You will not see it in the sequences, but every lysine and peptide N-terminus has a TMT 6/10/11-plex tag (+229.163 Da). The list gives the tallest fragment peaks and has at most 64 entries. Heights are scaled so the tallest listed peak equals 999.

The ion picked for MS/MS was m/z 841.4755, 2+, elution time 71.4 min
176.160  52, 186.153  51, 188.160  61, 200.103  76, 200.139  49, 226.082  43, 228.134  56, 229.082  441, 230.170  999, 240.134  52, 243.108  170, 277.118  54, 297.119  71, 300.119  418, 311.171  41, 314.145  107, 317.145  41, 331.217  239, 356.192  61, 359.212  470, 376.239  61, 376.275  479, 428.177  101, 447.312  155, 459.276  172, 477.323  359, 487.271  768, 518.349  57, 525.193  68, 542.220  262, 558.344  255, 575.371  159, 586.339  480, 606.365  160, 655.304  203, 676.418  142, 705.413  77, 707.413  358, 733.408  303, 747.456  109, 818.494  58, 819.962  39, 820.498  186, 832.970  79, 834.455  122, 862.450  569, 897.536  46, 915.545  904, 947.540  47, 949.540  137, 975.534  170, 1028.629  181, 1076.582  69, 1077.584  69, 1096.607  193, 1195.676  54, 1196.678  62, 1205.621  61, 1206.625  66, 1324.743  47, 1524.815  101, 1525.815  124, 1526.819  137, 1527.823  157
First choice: EQVFEITETK
Confidence in the match: 0.99
Modifications: only the fixed ones; Calculated mass: 1680.9340 Da; Precursor error: +1.5 ppm; Matched intensity: 59%; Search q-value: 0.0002; Taxon: Drosophila melanogaster; Measured neutral mass: 1680.936 Da; Stretches of unproven order: none
Assigned peaks: 200.14 (int(QV-CO)); 228.13 (int(QV)); 230.17 (intact tag); 277.12 (int(FE)); 331.22 (a1); 359.21 (b1); 376.28 (y1); 459.28 (a2); 477.32 (y2); 487.27 (b2); 558.34 (a3); 586.34 (b3); 606.37 (y3); 705.41 (a4); 707.41 (y4); 733.41 (b4); 820.50 (y5); 834.46 (a5); 862.45 (b5); 947.54 (a6); 949.54 (y6); 975.53 (b6); 1076.58 (b7); 1077.58 (b7 iso1); 1096.61 (y7); 1195.68 (y8); 1196.68 (y8 iso1); 1205.62 (b8); 1206.63 (b8 iso1)

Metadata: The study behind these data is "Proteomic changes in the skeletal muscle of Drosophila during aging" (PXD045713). The analysed material came from Drosophila melanogaster. Conditions of this sample: run type: fraction series; strain: w1118; material: thorax (skeletal muscle), male; mixed conditions: age 1 week and 8 weeks; fraction: 10. The digest was prepared with trypsin. Acquired on Orbitrap Fusion with HCD.